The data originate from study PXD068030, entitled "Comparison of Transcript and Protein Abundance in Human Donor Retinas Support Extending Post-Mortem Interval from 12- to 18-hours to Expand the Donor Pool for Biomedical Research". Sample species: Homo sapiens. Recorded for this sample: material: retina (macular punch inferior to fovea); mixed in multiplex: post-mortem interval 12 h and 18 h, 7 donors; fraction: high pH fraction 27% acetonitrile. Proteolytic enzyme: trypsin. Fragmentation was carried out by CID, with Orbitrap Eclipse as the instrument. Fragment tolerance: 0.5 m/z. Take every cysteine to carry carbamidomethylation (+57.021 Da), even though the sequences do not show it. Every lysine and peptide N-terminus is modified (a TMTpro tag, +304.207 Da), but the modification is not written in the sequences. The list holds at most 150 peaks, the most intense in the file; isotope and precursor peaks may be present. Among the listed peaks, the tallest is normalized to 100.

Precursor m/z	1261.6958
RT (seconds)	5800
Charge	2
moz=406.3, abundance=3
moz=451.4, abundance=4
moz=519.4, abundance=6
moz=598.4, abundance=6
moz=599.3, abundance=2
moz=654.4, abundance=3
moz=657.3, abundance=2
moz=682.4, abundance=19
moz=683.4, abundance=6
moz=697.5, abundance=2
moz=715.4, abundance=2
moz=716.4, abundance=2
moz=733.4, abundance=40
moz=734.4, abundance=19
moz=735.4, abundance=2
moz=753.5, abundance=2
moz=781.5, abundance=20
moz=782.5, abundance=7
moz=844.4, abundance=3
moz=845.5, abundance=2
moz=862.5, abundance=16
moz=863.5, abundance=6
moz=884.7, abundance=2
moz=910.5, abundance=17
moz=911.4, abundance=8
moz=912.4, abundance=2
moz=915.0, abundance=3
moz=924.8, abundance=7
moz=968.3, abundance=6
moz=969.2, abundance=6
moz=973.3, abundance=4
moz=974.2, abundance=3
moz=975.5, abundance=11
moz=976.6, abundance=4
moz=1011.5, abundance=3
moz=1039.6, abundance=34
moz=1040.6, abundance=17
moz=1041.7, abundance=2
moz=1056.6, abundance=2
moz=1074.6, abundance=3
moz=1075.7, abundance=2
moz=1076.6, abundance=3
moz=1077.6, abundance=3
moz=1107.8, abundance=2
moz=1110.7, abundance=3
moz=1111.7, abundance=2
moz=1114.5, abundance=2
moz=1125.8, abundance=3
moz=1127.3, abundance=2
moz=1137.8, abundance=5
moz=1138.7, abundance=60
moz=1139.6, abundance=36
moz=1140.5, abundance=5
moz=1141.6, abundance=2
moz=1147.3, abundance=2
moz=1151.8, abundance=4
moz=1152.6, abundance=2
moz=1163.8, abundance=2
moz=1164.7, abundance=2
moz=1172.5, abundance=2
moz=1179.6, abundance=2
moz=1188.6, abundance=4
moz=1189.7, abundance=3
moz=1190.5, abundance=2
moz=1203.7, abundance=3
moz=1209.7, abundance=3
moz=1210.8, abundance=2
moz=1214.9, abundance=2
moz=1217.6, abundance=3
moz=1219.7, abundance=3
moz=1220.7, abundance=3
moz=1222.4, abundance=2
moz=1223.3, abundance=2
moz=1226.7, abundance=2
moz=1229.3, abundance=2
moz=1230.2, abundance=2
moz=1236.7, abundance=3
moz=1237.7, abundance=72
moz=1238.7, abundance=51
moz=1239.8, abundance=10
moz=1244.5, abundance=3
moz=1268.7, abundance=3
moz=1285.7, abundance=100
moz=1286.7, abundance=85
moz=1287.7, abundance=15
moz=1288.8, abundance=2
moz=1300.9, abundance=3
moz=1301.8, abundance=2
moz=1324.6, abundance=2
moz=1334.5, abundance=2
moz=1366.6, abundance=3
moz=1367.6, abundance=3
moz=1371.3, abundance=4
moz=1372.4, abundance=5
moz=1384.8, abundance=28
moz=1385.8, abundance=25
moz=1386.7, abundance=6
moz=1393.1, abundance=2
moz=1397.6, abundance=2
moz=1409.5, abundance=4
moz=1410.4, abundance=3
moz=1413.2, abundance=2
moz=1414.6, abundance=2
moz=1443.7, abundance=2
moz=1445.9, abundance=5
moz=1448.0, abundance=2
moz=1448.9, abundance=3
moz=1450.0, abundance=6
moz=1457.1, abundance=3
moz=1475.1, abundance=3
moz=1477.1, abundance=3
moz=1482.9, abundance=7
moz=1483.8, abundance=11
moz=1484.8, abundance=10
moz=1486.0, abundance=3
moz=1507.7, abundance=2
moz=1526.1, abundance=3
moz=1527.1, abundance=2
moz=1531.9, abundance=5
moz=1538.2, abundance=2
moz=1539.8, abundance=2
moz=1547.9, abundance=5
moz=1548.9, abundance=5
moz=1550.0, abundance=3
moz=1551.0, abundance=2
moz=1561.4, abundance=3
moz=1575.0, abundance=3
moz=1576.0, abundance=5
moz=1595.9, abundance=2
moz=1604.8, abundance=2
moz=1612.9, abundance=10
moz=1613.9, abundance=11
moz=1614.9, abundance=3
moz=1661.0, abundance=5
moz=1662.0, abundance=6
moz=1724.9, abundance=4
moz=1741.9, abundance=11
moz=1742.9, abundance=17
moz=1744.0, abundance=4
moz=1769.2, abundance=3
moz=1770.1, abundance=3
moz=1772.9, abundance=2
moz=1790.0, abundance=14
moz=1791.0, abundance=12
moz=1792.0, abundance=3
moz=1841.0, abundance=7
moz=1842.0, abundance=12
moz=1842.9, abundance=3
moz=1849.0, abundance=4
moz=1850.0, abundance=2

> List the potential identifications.
TLYVEEVVPNVIEPSFGLGR
How sure: confident

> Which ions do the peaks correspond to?
1285.7: y12 | 1286.7: y12 isotope | 1237.7: b8 | 1138.7: b7 | 1238.7: b8 isotope | 733.4: y7 | 1139.6: b7 isotope | 1039.6: b6 | 1384.8: y13 | 1385.8: y13 isotope | 781.5: b4 | 682.4: b3 | 734.4: y7 isotope | 910.5: b5 | 1040.6: b6 isotope | 862.5: y8 | 1790.0: b13 | 1791.0: b13 isotope | 1483.8: y14 | 975.5: y9 | 1741.9: y16 | 1613.9: y15 isotope | 1612.9: y15 | 1484.8: y14 isotope | 911.4: b5 isotope | 1841.0: y17 | 782.5: b4 isotope | 519.4: b2 | 1662.0: b12 isotope | 863.5: y8 isotope | 683.4: b3 isotope | 1547.9: b11 | 1661.0: b12 | 1548.9: b11 isotope | 976.6: y9 isotope | 1724.9: y16-17 | 1188.6: y11 | 406.3: b1 | 1268.7: y12-17 | 1110.7: a7 | 1189.7: y11 isotope | 1209.7: a8 | 844.4: y8-18 | 1011.5: a6 | 1074.6: y10 | 654.4: a3 | 1219.7: b8-18 | 1448.9: b10 | 1075.7: y10 isotope | 753.5: a4 | 1056.6: y10-18 | 716.4: y7-17